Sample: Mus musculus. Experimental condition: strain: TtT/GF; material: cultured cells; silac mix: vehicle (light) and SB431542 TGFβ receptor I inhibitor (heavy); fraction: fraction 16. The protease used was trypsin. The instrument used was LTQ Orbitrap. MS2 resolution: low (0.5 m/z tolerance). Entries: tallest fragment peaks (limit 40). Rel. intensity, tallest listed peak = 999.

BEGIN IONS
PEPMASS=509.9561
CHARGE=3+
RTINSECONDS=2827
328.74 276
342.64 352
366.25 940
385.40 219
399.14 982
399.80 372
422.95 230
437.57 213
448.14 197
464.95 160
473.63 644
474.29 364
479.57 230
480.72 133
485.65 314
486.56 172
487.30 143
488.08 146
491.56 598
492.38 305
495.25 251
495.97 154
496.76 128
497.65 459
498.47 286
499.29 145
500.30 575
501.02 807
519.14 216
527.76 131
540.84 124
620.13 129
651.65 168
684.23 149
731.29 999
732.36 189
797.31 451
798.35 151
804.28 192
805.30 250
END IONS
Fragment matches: 448.14 y4, 519.14 y5 +A, 731.29 y7 +PD, 366.25 y7++, 422.95 y8++ +L, 527.76 y10++ +PL, 684.23 b6, 342.64 b6++, 797.31 b7 +L, 399.14 b7++, 540.84 b10++ +PDA, 732.36 y7 isotope, 798.35 b7 isotope
Putative peptide: AHQHPLLPDAPGIR(+6)
Conf.: 0.85
Also possible: another sequence or form (prob. 0.15)
Molecular formula: C62[13C]6H108N22O18; Theoretical neutral mass: 1526.8413 Da; Mass error: +3.4 ppm; Intensity explained: 39%; Bonds covered: 5 of 13; From protein: Endosialin (Cd248, Q91V98); Observed mass: 1526.846 Da; Residues the ladder does not order: A1-H4, P5-L6, P8-D9, P11-R14